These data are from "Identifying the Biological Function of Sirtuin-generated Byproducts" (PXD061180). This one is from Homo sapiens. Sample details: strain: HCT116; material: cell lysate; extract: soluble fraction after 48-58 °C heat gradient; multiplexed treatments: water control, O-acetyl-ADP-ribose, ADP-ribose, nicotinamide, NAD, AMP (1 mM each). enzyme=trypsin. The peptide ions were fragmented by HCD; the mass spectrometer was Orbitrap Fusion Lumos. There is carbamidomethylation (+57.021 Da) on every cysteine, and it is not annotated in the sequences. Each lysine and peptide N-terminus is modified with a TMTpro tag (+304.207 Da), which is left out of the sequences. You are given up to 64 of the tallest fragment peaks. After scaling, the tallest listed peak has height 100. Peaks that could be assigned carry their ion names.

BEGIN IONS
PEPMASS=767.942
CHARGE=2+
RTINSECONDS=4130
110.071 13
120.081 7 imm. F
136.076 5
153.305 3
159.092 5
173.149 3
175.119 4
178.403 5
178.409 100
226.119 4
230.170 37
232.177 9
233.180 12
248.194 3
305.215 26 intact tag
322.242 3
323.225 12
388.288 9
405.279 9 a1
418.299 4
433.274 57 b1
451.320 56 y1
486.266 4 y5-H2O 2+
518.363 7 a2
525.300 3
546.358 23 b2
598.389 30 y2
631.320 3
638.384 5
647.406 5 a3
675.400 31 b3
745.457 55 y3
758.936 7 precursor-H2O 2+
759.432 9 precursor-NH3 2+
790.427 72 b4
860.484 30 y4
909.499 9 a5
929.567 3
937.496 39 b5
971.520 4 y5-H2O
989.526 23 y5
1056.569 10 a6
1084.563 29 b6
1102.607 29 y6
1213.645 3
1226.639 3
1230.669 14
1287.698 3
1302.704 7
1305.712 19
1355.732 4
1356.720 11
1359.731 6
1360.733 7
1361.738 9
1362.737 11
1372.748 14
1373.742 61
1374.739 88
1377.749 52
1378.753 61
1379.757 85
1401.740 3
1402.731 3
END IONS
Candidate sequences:
1) QLEDFFK - high, 99%
Modified residues: only the fixed ones | Elemental formula: C60[13C]14H113N11[15N]4O19 | Monoisotopic mass: 1533.8688 Da | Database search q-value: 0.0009 | From protein: Ribosomal protein S6 kinase delta-1 (RPS6KC1, Q96S38)